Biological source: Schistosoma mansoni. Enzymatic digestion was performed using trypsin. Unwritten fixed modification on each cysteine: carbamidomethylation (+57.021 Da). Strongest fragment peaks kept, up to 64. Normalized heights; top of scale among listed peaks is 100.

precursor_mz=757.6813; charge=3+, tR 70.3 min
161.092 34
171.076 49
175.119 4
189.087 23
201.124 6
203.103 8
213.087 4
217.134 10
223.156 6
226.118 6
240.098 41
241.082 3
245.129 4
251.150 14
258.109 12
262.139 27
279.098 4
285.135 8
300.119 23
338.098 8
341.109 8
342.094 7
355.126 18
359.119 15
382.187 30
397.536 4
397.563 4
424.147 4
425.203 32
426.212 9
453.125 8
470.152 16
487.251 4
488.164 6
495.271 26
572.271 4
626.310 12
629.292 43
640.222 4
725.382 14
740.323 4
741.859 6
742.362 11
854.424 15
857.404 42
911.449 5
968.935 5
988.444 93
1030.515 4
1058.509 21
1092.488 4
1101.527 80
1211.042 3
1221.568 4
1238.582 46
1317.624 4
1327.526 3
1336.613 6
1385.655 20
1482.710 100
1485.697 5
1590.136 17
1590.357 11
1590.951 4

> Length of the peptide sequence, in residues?
Number of residues: 19.

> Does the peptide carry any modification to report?
Modifications to report: none.

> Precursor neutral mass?
Computed: 2270.022 Da. Method: (m/z − 1.00728) × 3.

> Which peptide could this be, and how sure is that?
STEQDDIPFHLMVEGFYDK
Confidence: firm, 99%

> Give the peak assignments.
{"a2": 161.092, "b2-H2O": 171.076, "b2": 189.087, "int PF-CO": 217.134, "int HL-CO": 223.156, "int EQ-H2O": 240.098, "int PF": 245.129, "int HL": 251.150, "int EQ": 258.109, "y2": 262.139, "int YD": 279.098, "int FH": 285.135, "b3-H2O": 300.119, "int QDD": 359.119, "int PFH": 382.187, "y3": 425.203, "int EQDD": 488.164, "int IPFH": 495.271, "y4": 572.271, "int PFHLM": 626.310, "y5": 629.292, "int PFHLMV": 725.382, "y6-H2O": 740.323, "y12^2+": 741.859, "y7": 857.404, "y16-NH3^2+": 968.935, "y8": 988.444, "y9": 1101.527, "y10-NH3": 1221.568, "y10": 1238.582, "y11": 1385.655, "y12": 1482.710}

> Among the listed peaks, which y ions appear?
y2, y3, y4, y5, y7, y8, y9, y10, y11 and y12.

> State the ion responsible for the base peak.
m/z 1482.710 corresponds to y12, i.e. the last 12 residues (PFHLMVEGFYDK), charge 1+.